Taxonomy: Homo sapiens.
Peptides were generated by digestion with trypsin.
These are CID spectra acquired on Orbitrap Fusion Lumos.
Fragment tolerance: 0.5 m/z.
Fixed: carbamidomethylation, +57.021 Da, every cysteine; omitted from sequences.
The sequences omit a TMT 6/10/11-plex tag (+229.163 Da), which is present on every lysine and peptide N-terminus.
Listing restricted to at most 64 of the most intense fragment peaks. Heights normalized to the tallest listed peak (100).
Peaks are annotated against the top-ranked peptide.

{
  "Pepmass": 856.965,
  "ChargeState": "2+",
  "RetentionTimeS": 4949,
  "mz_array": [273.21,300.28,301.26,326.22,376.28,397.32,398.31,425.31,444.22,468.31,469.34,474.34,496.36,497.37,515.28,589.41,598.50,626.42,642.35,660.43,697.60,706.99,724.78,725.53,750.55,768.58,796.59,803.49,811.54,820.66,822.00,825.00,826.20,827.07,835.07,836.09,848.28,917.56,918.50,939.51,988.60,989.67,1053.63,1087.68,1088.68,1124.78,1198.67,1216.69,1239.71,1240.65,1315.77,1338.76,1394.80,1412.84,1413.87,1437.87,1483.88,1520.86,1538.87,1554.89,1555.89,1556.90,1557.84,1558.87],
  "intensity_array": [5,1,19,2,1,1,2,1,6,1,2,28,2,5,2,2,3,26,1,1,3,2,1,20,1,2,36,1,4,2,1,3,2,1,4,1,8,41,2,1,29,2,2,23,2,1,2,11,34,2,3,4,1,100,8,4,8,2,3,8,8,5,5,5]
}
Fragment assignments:
  273.21 a1+
  301.26 b1+
  398.31 b2+
  469.34 a3+
  474.34 y4+
  497.37 b3+
  589.41 y5+
  598.50 a4+
  626.42 b4+
  660.43 y6+
  697.60 a5+
  706.99 y13++
  725.53 b5+
  768.58 a6+
  796.59 b6+
  848.28 parent-H2O++
  917.56 y8+
  918.50 y8+ iso1
  988.60 y9+
  989.67 y9+ iso1
  1053.63 b8+
  1087.68 y10+
  1088.68 y10+ iso1
  1216.69 y11+
  1239.71 b10+
  1240.65 b10+ iso1
  1315.77 y12+
  1338.76 b11+
  1394.80 y13-H2O+
  1412.84 y13+
  1413.87 y13+ iso1
  1437.87 b12+
  1520.86 b13-H2O+
  1538.87 b13+
Best hit: APVEVAPCADVVTR
Confidence in the match: 99%
Could also be: nothing close
Mods: only the fixed ones
Molecular formula: C71[13C]4H126N19[15N]O23S
Calculated mass: 1711.9130 Da
Share of listed intensity explained: 84%
Bond coverage: 12 of 13
Order not shown by the fragments: P7-C8